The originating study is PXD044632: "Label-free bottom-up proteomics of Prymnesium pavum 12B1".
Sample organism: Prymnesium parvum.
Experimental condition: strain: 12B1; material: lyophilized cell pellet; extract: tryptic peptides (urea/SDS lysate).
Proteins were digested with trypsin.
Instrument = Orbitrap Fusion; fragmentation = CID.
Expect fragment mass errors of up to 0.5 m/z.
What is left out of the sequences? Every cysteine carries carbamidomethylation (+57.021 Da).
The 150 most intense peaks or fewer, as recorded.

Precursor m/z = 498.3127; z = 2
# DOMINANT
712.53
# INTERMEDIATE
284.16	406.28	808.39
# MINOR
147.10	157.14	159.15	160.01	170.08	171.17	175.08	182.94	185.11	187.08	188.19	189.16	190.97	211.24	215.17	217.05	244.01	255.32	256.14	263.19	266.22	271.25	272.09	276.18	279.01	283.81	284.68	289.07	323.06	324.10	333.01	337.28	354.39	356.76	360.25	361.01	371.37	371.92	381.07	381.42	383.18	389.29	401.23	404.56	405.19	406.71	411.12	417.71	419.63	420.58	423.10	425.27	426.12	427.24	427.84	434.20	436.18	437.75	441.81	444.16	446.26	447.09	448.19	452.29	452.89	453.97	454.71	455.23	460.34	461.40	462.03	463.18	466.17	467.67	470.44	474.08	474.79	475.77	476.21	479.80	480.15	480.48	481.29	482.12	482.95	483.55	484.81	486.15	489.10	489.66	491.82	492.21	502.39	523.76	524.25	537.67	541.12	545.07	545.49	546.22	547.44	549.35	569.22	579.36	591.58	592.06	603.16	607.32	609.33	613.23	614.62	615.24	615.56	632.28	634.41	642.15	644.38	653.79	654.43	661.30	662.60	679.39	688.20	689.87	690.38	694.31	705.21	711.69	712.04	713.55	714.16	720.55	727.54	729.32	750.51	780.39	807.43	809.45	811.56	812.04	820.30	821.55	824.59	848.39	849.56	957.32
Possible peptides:
1. SPVPLLLTR, probability 0.99
Modifications: none
Theoretical neutral mass: 994.6175 Da
Intensity explained: 59%
Backbone bonds with an ion: 4 of 8
Protein match: Autophagy-related protein 9 (AB1Y20_008658, A0AB34ITV7)
Species: Prymnesium parvum
Precursor neutral mass: 994.611 Da
Assigned peaks: {"185.11": "b2", "284.16": "b3", "356.76": "y6^2", "389.29": "y3", "406.28": "y7^2", "454.71": "y8^2", "607.32": "b6", "712.53": "y6", "713.55": "y6 M+1", "811.56": "y7"}